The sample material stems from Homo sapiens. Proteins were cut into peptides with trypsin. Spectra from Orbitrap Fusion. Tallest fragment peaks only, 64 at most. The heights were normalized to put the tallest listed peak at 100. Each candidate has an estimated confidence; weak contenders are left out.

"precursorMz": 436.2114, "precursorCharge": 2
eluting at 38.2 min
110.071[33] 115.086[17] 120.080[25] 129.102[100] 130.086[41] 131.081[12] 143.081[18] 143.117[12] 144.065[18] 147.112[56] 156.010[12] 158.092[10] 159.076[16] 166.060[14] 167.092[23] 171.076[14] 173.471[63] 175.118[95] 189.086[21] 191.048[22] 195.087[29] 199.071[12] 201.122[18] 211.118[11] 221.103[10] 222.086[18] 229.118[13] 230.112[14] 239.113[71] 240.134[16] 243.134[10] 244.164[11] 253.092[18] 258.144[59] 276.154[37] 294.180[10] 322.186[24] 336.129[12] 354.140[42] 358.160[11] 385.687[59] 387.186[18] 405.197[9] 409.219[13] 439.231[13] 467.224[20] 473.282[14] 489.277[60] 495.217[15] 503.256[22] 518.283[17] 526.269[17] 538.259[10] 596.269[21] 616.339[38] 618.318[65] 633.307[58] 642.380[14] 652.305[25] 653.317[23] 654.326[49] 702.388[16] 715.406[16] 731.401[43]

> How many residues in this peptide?
Its length is 7 residues.

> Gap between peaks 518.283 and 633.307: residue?
The difference is 115.024, which corresponds to aspartate (D), residue mass 115.027.

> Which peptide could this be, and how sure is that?
  THDIEEK (confidence 0.99)

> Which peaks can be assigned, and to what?
110.071	immonium H
129.102	y1-18
130.086	y1-17
147.112	y1
211.118	a2
221.103	b2-18
239.113	b2
258.144	y2-18
276.154	y2
336.129	b3-18
354.140	b3
358.160	int(DIE)
385.687	y6(2+)
387.186	y3-18
405.197	y3
439.231	a4
467.224	b4
495.217	int(HDIE)
518.283	y4
596.269	b5
633.307	y5

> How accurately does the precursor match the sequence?
Theoretical m/z = 436.2114, thus error = -0.1 ppm.

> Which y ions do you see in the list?
y1, y2, y3, y4, y5 and y6.

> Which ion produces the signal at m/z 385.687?
The signal at m/z 385.687 is annotated y6(2+): the last 6 residues (HDIEEK), charge 2+.

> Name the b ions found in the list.
b2, b3, b4 and b5.